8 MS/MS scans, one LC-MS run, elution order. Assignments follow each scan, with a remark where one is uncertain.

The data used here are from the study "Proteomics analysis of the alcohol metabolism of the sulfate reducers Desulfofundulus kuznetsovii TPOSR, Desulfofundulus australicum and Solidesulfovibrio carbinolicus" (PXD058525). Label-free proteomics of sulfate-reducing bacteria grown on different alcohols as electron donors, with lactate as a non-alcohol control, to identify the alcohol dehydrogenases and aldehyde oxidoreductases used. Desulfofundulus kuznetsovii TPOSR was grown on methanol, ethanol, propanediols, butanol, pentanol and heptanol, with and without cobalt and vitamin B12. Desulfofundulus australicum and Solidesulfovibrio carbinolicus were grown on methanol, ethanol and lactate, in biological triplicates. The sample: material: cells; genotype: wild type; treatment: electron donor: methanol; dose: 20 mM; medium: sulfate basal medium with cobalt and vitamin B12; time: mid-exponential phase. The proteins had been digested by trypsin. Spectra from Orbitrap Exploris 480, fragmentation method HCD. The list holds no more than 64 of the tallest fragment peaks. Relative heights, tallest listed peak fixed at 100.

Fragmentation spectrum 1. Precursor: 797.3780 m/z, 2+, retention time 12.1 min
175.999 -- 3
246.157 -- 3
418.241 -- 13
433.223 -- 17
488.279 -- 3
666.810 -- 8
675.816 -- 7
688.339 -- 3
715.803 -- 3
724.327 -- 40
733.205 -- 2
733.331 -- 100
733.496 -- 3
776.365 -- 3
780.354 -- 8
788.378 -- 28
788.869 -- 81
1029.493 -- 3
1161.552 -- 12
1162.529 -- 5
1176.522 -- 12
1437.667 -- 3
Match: RFEPNMAQSDRDK
Confidence: 0.90
Next best: none in contention
Fragment annotation: 418.241 y3, 433.223 b3, 666.810 b11 2+, 715.803 b12-NH3 2+, 724.327 b12 2+, 788.378 parent-H2O 2+, 788.869 parent-NH3 2+, 1161.552 y10, 1176.522 b10, 1437.667 y12

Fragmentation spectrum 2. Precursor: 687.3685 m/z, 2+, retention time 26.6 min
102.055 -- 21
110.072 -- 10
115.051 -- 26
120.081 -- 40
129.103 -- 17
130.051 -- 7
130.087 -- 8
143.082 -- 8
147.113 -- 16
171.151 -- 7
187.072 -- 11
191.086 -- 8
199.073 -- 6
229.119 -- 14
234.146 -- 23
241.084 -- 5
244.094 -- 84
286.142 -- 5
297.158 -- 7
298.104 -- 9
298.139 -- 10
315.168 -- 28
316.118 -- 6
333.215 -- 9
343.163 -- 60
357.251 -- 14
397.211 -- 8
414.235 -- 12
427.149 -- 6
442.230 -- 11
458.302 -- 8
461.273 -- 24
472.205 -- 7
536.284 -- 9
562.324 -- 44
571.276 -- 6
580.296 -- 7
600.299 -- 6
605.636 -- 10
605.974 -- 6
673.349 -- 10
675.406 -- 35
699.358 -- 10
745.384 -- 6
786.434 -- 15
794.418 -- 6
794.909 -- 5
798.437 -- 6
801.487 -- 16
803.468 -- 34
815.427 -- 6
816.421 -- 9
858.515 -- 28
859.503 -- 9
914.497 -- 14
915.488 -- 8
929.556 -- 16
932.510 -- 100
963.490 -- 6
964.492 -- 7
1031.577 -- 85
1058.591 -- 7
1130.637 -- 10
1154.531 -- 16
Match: GGEVVEQITGAVSK
Confidence: 0.99
Next best: none in contention
Fragment annotation: 102.055 immonium E, 115.051 b2, 129.103 y1-H2O, 130.087 y1-NH3, 147.113 y1, 229.119 internal EV, 234.146 y2, 244.094 b3, 286.142 internal GEV, 315.168 a4, 333.215 y3, 343.163 b4, 414.235 a5, 442.230 b5, 461.273 y5, 562.324 y6, 571.276 b6, 675.406 y7, 786.434 y8-NH3, 803.468 y8, 914.497 y9-H2O, 915.488 y9-NH3, 932.510 y9, 1031.577 y10, 1130.637 y11
Further peaks fit a co-eluting peptide: EGEEAGPVFTPIK, 2+, precursor 687.36. Ions: 187.072 b2, 316.118 b3, 357.251 y3, 458.302 y4, 801.487 y7, 858.515 y8, 929.556 y9, 1058.591 y10

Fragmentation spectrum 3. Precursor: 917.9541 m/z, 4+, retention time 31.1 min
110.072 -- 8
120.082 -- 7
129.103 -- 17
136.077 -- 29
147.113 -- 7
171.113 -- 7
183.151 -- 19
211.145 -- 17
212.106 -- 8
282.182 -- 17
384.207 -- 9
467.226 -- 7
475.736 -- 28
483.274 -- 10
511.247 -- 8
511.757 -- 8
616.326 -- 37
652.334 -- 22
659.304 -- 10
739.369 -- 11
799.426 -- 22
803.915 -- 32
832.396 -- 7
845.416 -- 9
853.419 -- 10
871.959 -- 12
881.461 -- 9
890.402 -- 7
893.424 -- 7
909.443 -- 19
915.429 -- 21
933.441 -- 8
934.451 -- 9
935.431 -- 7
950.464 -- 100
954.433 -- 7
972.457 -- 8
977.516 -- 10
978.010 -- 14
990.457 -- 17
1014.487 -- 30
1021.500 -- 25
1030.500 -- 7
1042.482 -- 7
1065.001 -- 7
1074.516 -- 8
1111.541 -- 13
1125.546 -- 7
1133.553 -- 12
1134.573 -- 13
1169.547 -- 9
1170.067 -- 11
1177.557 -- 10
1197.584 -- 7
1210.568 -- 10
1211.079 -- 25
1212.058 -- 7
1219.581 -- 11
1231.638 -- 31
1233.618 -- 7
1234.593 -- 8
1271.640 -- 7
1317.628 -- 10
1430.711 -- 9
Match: FVHVSTDEVYGTLGPDGKFSEATPLAPNSPYSASK
Confidence: 0.90
Next best: none in contention
Fragment annotation: 110.072 immonium H, 120.082 immonium F, 129.103 y1-H2O, 136.077 immonium Y, 147.113 y1, 171.113 internal LG, 183.151 internal PL-CO, 211.145 internal PL, 212.106 internal PN, 282.182 internal PLA, 384.207 b3, 467.226 y9-NH3 2+, 475.736 y9 2+, 483.274 b4, 511.247 y10 2+, 616.326 y12 2+, 652.334 y6, 659.304 b12-H2O 2+, 739.369 y7, 853.419 y8, 915.429 b8, 933.441 y9-NH3, 950.464 y9, 1014.487 b9, 1021.500 y10, 1133.553 b21 2+, 1134.573 y11, 1177.557 b10, 1210.568 b23-H2O 2+, 1211.079 b23-NH3 2+, 1219.581 b23 2+, 1231.638 y12, 1234.593 b11, 1317.628 b12-H2O, 1430.711 b13-H2O

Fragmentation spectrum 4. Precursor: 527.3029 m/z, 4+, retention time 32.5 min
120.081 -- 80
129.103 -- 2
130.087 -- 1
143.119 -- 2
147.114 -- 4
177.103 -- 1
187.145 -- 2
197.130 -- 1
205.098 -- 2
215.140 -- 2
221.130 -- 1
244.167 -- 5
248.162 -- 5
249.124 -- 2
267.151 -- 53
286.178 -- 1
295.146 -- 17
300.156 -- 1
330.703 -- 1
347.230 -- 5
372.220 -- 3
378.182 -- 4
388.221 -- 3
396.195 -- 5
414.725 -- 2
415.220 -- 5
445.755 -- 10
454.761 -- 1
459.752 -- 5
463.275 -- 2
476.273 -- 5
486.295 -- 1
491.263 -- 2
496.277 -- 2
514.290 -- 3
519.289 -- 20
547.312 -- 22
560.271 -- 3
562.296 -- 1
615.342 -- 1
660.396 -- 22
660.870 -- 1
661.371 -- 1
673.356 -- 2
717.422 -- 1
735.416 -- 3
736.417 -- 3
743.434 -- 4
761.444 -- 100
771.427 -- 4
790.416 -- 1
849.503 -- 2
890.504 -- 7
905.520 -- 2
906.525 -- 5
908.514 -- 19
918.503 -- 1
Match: AGHKPLFLLGGATGLIGDPSGK
Confidence: 0.90
Next best: none in contention
Fragment annotation: 120.081 immonium F, 129.103 y1-H2O, 130.087 y1-NH3, 147.114 y1, 388.221 y4, 560.271 y6, 673.356 y7, 717.422 b15 2+, 908.514 b19 2+
Further peaks fit a co-eluting peptide: FFTLAEVTK, 2+, precursor 528.30. Ions: 248.162 y2, 295.146 b2, 347.230 y3, 396.195 b3, 476.273 y4, 547.312 y5, 660.396 y6, 761.444 y7

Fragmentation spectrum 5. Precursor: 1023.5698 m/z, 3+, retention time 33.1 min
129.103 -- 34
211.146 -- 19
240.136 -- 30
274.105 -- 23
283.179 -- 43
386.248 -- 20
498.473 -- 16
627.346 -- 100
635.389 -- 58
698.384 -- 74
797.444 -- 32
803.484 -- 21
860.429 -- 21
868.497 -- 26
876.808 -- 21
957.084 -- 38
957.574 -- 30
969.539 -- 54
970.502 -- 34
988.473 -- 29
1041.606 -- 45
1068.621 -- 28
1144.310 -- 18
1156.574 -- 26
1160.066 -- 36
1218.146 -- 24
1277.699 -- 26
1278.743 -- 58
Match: LGMTLTQDQPAPGKPAALPLVTAVAPGSPAAK
Confidence: 0.90
Next best: none in contention
Fragment annotation: 129.103 y1-H2O, 211.146 internal LP, 240.136 internal PAA, 283.179 internal PGK, 627.346 y7, 698.384 y8, 797.444 y9, 860.429 b8, 868.497 y10, 969.539 y11, 988.473 b9, 1068.621 y12, 1156.574 b11, 1218.146 y26-NH3 2+, 1278.743 y14

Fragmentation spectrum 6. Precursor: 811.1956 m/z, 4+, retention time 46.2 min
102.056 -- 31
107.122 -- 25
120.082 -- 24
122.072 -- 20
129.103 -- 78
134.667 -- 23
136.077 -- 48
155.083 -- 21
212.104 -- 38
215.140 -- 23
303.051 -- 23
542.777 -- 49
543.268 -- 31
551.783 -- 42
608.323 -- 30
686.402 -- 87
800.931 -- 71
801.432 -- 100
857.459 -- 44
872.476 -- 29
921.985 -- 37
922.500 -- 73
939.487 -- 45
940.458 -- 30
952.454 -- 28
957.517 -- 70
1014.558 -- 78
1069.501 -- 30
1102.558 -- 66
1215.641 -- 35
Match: KSPNFNIATELLAEINDPEQTTISKLNIK
Confidence: 0.90
Next best: none in contention
Fragment annotation: 102.056 immonium E, 120.082 immonium F, 129.103 y1-H2O, 212.104 internal PN, 215.140 internal TI, 542.777 b10-H2O 2+, 543.268 b10-NH3 2+, 551.783 b10 2+, 608.323 b11 2+, 686.402 y12 2+, 800.931 y14 2+, 801.432 b7, 857.459 y15 2+, 872.476 b8, 921.985 y16 2+, 957.517 y17 2+, 1102.558 b10, 1215.641 b11

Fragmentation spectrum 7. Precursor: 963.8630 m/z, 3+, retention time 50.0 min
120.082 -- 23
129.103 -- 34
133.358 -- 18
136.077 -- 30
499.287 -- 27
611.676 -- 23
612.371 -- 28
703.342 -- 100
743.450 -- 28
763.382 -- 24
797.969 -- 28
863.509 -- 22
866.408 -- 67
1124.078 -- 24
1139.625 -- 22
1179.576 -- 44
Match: IKVAEAPPGPPVLQTLVAELYGPTDASR
Confidence: 0.60
Next best: none in contention
Fragment annotation: 136.077 immonium Y, 612.371 b6, 703.342 y7, 797.969 b16-NH3 2+, 863.509 b9, 866.408 y8, 1139.625 y22 2+, 1179.576 y11

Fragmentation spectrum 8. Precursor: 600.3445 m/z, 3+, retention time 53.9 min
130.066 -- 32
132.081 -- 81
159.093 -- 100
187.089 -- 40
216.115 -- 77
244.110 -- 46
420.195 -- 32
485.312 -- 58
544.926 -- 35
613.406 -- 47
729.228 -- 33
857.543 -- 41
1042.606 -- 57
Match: GWWTLLNAMIKPLQK
Confidence: 0.90
Next best: none in contention
Fragment annotation: 159.093 immonium W, 216.115 a2, 244.110 b2, 485.312 y4, 613.406 y5, 857.543 y7, 1042.606 y9